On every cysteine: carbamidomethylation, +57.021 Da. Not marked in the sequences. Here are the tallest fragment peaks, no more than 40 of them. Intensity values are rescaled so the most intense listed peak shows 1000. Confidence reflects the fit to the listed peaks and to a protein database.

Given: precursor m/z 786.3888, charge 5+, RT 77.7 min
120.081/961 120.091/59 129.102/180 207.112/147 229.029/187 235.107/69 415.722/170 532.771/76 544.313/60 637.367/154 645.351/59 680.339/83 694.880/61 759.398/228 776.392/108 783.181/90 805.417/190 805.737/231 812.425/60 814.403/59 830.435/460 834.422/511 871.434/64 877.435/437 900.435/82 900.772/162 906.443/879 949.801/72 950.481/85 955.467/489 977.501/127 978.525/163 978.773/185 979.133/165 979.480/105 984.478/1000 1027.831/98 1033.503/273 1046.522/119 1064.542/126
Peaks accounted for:
  120.081 immonium F
  207.112 b4-H2O^2
  235.107 internal FS
  415.722 b8^2
  532.771 b10^2
  544.313 b5
  637.367 y11^2
  645.351 b6
  694.880 y12^2
  759.398 b7
  776.392 y20^3
  805.417 y21^3
  812.425 b8-H2O
  830.435 b8
  834.422 y22^3
  877.435 y23^3
  906.443 y24^3
  955.467 y25^3
  977.501 b9
  984.478 y26^3
  1033.503 y27^3
  1046.522 b10-H2O
  1064.542 b10
Candidate: KSQSLTNAFSFSESSFFRSSANEDEAKAETIRSLR (high, 90%)
Molecular formula: C168H263N49O60 | Theoretical neutral mass: 3926.9035 Da | Explained intensity: 77% | Bond coverage: 13 of 34 | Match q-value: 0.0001 | Protein's organism: Homo sapiens | Measured neutral mass: 3926.908 Da | Order not shown by the fragments: K1-L5, F16-E23, E25-R35

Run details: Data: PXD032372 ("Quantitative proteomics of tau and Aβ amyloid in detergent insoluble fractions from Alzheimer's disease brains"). Sample species: Homo sapiens. Conditions of this sample: material: frontal cortex; clinical group: Alzheimer's disease. The proteins had been digested by Lys-N. How were the spectra acquired? On Orbitrap Eclipse, using HCD.